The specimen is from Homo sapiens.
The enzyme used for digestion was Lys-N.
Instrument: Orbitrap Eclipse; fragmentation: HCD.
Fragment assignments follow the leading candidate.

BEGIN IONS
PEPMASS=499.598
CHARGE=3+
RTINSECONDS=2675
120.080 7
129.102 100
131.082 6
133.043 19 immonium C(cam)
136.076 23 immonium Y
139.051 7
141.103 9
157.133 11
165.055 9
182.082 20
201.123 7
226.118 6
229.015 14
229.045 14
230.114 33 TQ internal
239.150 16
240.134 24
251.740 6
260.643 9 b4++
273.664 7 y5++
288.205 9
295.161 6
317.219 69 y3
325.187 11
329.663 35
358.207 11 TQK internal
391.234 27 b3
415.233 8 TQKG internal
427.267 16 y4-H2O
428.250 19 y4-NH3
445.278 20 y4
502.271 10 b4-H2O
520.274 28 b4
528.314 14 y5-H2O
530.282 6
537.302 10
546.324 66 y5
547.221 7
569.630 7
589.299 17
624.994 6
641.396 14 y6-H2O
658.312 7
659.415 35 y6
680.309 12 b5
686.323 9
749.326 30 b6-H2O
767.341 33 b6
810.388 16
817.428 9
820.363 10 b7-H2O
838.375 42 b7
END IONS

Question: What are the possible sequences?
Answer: KYVEC[Carbamidomethyl]SALTQKGL
Chance of being right: 0.99

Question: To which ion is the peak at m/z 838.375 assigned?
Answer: Identity of m/z 838.375: b7 - the first 7 residues (KYVECSA), charge 1+.

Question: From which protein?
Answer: Cell division control protein 42 homolog (CDC42, P60953), residues 153 to 165.

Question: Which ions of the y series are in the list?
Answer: y3, y4, y5 and y6.